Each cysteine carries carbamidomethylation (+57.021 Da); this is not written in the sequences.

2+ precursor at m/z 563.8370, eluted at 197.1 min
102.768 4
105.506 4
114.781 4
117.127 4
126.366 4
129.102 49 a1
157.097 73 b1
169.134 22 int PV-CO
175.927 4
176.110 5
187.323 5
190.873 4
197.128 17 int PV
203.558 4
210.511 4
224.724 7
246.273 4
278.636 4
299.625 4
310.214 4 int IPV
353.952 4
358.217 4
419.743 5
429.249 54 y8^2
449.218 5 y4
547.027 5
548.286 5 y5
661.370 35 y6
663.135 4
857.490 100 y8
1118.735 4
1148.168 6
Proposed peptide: (+43.01)-LIPVLVNGMK (0.99)
Modified residues: carbamylation on the N-terminus
Formula: C51H91N13O13S
Mass error: +1.3 ppm
Share of listed intensity explained: 79%
Bond coverage: 5 of 9
From protein: Transportin-1 (TNPO1, Q92973)
Location: 308-317
Protein's organism: Homo sapiens
Order taken from the database: P3-V4, N7-K10

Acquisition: Taxonomy: Homo sapiens. The sample: material: cells; strain: 143B.TK- and its rho0 derivative (mixed); method: SILAC labelling, Q Exactive; silac mix: rho0 cells versus parental 143B.TK- cells. Proteins were subjected to digestion with trypsin. Fragmentation used: HCD.